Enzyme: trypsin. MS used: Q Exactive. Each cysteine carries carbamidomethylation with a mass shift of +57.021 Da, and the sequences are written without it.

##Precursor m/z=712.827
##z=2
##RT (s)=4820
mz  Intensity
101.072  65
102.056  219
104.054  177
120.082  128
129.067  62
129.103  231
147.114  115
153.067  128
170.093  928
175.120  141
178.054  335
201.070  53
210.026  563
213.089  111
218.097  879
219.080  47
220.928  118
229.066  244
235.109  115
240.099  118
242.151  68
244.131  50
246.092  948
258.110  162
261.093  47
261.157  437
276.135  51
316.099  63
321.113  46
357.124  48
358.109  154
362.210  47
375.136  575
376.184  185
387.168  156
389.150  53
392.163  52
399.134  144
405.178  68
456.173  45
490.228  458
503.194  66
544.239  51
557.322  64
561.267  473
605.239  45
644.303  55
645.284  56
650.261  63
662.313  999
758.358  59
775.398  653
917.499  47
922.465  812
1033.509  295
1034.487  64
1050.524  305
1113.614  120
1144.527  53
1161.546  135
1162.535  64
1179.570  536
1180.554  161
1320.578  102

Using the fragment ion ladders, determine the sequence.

Given a precursor m/z of 712.827 and a charge of 2+, the neutral mass equals 1423.639 Da.

y ladder (C-terminus first), start = water + proton (19.018):
y1 147.114: +128.096 = K
y2 261.157: +114.043 = N
y3 376.184: +115.027 = D
y4 490.228: +114.044 = N
y5 561.267: +71.039 = A
y6 662.313: +101.046 = T
y7 775.398: +113.085 = L/I
y8 922.465: +147.067 = F
y9 1050.524: +128.059 = Q
y10 1179.570: +129.046 = E
Gap between the last y ion and the whole peptide (MH+): 245.08 = a gap that fits M + N (order open)

Beginning at a proton (1.007), read the b ions from the N-terminus:
b2 246.092: +245.085 = a gap that fits M + N (order open)
b3 375.136: +129.044 = E
b4 503.194: +128.058 = Q
b5 650.261: +147.067 = F

These steps get as far as [245.085 Da]EQFLTANDNK, leaving the gaps open. Any L could be I.

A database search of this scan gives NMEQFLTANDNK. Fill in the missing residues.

245.085 Da is NM, whose residues add up to 245.083.
Its calculated mass is 1423.640 Da, and the precursor gives 1423.639.

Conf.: 0.99
Explained peaks: 147.114 = y1, 261.157 = y2, 376.184 = y3, 490.228 = y4, 561.267 = y5, 662.313 = y6, 775.398 = y7, 922.465 = y8, 1050.524 = y9, 1179.570 = y10, 246.092 = b2, 375.136 = b3, 503.194 = b4, 650.261 = b5, 129.103 = y1-H2O, 244.131 = y2-NH3, 544.239 = y5-NH3, 644.303 = y6-H2O, 645.284 = y6-NH3, 1033.509 = y9-NH3, 1162.535 = y10-NH3, 229.066 = b2-NH3, 357.124 = b3-H2O, 358.109 = b3-NH3, 218.097 = a2, 240.099 = internal-EQ-H2O, 258.110 = internal-EQ, 261.093 = internal-ME, 276.135 = internal-QF, 362.210 = internal-FLT, 387.168 = internal-EQF-H2O, 389.150 = internal-MEQ, 405.178 = internal-EQF, 101.072 = imm(Q), 102.056 = imm(E), 104.054 = imm(M), 120.082 = imm(F)